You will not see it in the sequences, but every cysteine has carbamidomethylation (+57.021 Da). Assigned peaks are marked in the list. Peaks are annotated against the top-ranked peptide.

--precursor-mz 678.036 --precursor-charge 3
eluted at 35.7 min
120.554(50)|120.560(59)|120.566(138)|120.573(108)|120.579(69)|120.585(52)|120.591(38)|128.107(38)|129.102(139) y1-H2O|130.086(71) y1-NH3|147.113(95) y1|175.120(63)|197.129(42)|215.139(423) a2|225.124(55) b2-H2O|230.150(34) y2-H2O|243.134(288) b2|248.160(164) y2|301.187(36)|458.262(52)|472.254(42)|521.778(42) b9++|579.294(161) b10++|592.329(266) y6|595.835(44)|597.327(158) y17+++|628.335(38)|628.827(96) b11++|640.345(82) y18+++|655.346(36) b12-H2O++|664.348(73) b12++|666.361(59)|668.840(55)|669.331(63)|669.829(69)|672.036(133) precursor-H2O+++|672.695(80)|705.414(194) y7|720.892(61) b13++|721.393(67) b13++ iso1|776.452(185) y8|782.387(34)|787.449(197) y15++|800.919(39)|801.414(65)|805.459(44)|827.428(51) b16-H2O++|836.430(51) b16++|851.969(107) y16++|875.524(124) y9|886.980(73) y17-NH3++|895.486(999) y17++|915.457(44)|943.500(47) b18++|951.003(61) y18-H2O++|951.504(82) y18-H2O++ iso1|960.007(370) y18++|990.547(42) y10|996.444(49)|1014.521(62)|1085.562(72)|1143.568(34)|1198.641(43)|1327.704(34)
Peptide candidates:
1) IESEGLRKEDVAIGSSITK [99%]
Mods: none | Chemical formula: C86H150N24O32 | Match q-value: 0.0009 | Source protein: Condensin complex subunit 1 (dpy-28, Q9U2M1) | Residues: 1405-1423 | Neutral mass: 2031.086 Da | Order not fixed by the main ion series: G5-E9, G14-S16

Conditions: The sample was taken from Caenorhabditis elegans. Sample conditions: treatment: BS3 cross-linking; dose: 0.5 mM BS3; extract: in-gel trypsin digest of cross-linked bands. The proteins were cleaved with trypsin. The instrument in this experiment was Orbitrap Ascend.